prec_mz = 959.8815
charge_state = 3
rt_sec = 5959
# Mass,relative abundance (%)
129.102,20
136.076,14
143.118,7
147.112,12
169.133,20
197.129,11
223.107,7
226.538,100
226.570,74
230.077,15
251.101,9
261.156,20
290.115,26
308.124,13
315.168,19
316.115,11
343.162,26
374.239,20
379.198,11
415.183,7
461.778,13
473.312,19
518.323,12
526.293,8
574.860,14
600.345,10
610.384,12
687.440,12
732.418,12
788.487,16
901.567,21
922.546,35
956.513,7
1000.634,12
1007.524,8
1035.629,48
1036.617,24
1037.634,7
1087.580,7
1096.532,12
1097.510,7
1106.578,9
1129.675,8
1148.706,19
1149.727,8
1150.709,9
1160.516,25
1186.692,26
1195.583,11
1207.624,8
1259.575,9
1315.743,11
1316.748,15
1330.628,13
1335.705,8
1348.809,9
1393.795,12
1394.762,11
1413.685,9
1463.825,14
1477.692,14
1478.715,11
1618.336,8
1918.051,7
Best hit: VAQTGRPLVIIAEDVEGEVLTTLVLNK - high
Modifications: none
Chemical formula: C128H221N33O41
Calculated monoisotopic mass: 2876.6223 Da
Cleavages seen: 17 of 26
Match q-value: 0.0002
Measured neutral mass: 2876.623 Da
Assigned peaks: 147.112 -> y1, 261.156 -> y2, 374.239 -> y3, 473.312 -> y4, 687.440 -> y6, 788.487 -> y7, 901.567 -> y8, 1000.634 -> y9, 1129.675 -> y10, 1186.692 -> y11, 1315.743 -> y12, 922.546 -> b9, 461.778 -> b9++, 1035.629 -> b10, 518.323 -> b10++, 1148.706 -> b11, 574.860 -> b11++, 610.384 -> b12++, 1348.809 -> b13, 1463.825 -> b14, 732.418 -> b14++, 129.102 -> y1-H2O, 1087.580 -> b21-NH3++, 143.118 -> a2, 316.115 -> AED internal, 415.183 -> AEDV internal, 1316.748 -> y12 iso1
Probably co-isolated: DGGIVFAVGFMMTDALM[Oxidation]K/2 at m/z 959.96, with 230.077 -> b3, 343.162 -> b4, 1160.516 -> y10, 1259.575 -> y11, 1477.692 -> y13

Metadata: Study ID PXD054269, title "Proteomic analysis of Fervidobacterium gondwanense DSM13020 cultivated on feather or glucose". Material from Fervidobacterium gondwanense DSM 13020 was analysed. Conditions of this sample: strain: DSM 13020; genome: CP126501. The digestion used trypsin. The spectra were recorded on Orbitrap Exploris 480.